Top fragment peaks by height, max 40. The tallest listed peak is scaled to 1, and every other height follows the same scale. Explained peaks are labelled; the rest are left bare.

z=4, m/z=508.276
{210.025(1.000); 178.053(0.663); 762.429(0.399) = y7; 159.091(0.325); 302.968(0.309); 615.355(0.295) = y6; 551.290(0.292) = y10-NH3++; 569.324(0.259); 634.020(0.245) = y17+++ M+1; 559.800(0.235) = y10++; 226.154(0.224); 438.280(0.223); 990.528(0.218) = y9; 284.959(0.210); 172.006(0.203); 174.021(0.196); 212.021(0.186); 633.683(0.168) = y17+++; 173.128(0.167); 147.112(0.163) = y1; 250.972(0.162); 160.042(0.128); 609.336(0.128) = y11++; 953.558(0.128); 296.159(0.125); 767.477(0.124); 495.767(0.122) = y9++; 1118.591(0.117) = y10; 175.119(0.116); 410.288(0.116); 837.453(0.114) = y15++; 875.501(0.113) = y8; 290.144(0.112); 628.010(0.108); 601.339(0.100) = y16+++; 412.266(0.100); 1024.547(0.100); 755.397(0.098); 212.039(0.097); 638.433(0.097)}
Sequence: MPKVQQTVQDLFGRAPSK 99%
Mods: none | Bonds covered: 10 of 17 | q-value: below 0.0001 | Precursor neutral mass: 2029.075 Da | Residues whose order the peaks leave open: V4-T7, G13-S17

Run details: The study's record names Homo sapiens and Mus musculus. Cleaved with trypsin. The instrument used was Q Exactive.